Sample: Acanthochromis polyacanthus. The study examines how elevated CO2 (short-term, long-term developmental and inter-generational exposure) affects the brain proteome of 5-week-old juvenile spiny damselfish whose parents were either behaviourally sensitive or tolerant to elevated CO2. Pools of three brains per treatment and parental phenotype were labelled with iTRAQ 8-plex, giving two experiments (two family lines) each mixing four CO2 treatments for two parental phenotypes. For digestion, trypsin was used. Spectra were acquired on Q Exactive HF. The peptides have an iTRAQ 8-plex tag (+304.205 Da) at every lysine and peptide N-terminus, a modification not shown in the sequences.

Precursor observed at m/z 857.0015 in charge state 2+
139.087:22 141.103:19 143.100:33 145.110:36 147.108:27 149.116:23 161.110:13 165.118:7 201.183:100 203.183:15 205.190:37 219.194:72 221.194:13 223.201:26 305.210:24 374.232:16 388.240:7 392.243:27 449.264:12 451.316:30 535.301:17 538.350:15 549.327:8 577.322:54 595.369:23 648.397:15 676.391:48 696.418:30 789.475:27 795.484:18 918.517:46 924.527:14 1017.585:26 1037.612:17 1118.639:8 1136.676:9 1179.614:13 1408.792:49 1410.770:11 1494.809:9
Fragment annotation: cleaved tag (305.21), b1 (392.24), b2 (449.26), y1 (451.32), y2 (538.35), a3 (549.33), b3 (577.32), y3 (595.37), a4 (648.40), b4 (676.39), y4 (696.42), b5 (789.48), y5 (795.48), b6 (918.52), y6 (924.53), b7 (1017.59), y7 (1037.61), b8 (1118.64), y8 (1136.68)
Top candidate: SGQVLEVTGSK - likely, 75%